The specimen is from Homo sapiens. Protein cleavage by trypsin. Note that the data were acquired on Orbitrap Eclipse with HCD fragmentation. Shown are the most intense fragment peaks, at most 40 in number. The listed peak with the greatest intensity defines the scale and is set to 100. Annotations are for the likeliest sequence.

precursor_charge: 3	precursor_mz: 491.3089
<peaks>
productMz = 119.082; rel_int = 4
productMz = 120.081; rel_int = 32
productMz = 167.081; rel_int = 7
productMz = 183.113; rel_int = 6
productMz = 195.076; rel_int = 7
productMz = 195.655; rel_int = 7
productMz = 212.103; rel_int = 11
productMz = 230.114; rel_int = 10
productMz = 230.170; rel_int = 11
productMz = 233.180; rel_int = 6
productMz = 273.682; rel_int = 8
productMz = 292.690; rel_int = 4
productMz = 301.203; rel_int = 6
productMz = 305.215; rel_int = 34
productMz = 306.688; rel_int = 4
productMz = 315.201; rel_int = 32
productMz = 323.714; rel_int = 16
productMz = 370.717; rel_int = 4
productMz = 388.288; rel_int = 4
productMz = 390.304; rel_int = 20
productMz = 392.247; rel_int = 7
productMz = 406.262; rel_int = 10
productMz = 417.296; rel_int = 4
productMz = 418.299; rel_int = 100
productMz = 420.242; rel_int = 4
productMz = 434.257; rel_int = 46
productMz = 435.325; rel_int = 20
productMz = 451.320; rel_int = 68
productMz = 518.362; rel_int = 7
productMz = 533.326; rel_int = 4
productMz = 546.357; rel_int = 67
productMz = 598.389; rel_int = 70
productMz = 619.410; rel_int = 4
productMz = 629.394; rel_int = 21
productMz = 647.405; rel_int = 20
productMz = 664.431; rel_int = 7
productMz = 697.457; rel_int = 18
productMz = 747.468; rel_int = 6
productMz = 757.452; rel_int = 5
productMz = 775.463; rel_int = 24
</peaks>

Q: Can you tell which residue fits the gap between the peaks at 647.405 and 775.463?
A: Observed 128.058, residue mass 128.059, matched to glutamine (Q).

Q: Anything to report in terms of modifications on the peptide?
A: Yes; a TMTpro tag on the N-terminus and a TMTpro tag on K7.

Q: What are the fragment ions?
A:
ion	m/z
y1+ +K[TMTpro]	451.320
y2+ +F	598.389
y3+ +V	697.457
b1+ +[TMTpro]-L	418.299
b2+ +Q	546.357
b3+ +T	647.405
b4+ +Q	775.463
b3-H2O+	629.394
b4-H2O+	757.452
a1+	390.304
a2+	518.362
a3+	619.410
a4+	747.468
int(QT-H2O)	212.103
int(QT)	230.114
F immonium	120.081
tag ion	305.215

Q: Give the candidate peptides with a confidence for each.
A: [TMTpro]-LQTQVFK[TMTpro]
How sure: firm, 99%

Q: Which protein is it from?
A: Small ribosomal subunit protein uS4 (RPS9, P46781), residues 110 to 116.

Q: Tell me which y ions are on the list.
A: y1, y2 and y3.